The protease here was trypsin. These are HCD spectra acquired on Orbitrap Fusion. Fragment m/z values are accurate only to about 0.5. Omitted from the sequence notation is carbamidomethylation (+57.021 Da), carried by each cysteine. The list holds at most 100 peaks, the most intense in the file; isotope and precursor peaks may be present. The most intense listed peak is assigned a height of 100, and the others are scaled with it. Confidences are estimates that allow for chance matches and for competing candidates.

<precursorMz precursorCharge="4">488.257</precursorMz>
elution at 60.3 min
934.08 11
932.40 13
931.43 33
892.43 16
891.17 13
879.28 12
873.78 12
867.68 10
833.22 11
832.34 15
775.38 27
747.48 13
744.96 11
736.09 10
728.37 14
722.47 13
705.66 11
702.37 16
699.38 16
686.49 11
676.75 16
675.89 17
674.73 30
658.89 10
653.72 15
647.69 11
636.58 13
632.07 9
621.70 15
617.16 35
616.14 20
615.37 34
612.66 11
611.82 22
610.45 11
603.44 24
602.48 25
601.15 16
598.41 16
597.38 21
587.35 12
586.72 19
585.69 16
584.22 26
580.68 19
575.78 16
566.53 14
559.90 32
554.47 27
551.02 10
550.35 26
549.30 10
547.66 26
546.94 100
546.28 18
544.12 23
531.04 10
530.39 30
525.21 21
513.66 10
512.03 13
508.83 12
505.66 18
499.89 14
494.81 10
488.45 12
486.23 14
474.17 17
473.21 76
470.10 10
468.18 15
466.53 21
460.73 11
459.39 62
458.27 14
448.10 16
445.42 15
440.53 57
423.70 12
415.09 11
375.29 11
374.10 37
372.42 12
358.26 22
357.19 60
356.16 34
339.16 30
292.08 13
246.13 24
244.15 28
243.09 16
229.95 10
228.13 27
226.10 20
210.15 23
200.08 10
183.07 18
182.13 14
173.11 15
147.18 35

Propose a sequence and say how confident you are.
DKIEELYKVDDEVQVK
Probability correct: 99%
Alternative assignments: none in contention

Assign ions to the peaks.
{"147.18": "y1", "244.15": "b2", "246.13": "y2", "356.16": "y3-H2O", "357.19": "b3", "374.10": "y3", "375.29": "y3 iso1", "473.21": "y4", "474.17": "y4 iso1", "486.23": "b4", "530.39": "y9^2", "559.90": "b9^2", "602.48": "y5", "611.82": "y10^2", "615.37": "b5", "617.16": "b10^2", "728.37": "b6", "832.34": "y7", "833.22": "y7 iso1", "931.43": "y8", "932.40": "y8 iso1"}

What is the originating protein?
S1 RNA binding domain protein (HMPREF0389_01731, E8RKC9), residues 226 to 241.

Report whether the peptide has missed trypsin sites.
missed=2; after K2 and K8.

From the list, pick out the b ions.
b2, b3, b4, b5, b6, b9 and b10.